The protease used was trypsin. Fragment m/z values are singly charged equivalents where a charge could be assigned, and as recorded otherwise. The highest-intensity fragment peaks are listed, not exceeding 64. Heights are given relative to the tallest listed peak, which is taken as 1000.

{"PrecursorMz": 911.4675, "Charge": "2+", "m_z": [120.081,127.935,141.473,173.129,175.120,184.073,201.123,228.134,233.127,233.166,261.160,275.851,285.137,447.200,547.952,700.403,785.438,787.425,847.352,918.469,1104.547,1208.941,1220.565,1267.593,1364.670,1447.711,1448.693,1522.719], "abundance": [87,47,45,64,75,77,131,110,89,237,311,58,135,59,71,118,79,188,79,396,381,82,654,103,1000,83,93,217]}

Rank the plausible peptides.
SLVGTPYWMSPEVISR
Estimated probability: 99%

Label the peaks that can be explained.
m/z 173.129: a2
m/z 175.120: y1
m/z 201.123: b2
m/z 447.200: int PYW
m/z 700.403: y6
m/z 787.425: y7
m/z 918.469: y8
m/z 1104.547: y9
m/z 1267.593: y10
m/z 1364.670: y11
m/z 1447.711: b13
m/z 1448.693: y12-NH3
m/z 1522.719: y13

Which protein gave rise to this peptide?
non-specific serine/threonine protein kinase (LOC118281910, A0A9R0DKD3, Spodoptera frugiperda), residues 440 to 455 (not unique: other genes encoding it, 2).

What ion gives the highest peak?
m/z 1364.670 corresponds to y11, i.e. the last 11 residues (PYWMSPEVISR), charge 1+.